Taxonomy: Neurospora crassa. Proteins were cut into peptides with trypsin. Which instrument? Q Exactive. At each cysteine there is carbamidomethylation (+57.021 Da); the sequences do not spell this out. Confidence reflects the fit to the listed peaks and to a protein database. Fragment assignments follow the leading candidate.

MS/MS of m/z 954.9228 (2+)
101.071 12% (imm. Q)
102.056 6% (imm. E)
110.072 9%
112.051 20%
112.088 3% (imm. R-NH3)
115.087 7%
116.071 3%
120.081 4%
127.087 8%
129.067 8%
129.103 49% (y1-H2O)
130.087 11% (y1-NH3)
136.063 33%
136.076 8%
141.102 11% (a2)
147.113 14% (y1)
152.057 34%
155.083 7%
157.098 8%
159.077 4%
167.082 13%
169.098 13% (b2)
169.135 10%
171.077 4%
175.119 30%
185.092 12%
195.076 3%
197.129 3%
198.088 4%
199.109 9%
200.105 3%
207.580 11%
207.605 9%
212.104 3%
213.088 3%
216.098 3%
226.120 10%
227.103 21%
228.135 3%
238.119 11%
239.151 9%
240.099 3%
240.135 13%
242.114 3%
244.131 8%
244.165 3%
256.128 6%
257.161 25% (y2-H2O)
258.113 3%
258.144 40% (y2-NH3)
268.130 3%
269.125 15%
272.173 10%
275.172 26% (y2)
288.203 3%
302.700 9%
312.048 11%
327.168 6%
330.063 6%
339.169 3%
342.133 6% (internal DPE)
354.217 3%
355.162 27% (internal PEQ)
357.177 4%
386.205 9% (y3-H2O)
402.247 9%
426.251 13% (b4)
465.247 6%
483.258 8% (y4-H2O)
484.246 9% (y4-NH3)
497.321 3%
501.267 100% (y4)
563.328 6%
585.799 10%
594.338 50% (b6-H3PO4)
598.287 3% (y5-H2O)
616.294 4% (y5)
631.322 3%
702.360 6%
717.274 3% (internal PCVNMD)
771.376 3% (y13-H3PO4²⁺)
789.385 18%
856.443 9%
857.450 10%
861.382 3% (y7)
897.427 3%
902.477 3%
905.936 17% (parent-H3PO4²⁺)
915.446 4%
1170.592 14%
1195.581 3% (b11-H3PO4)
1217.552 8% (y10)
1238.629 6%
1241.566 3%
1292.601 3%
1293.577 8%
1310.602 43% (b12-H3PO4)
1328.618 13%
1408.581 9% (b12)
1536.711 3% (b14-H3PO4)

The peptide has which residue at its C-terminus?
K, that is, lysine.

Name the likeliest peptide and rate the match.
{"PATRVS(ph)PCVNMDPEQK": "99%"}

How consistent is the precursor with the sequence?
A theoretical m/z of 954.9208 puts the error at +2.1 ppm.

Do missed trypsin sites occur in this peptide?
Yes, 1: after R4.

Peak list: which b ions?
b2, b4 and b12.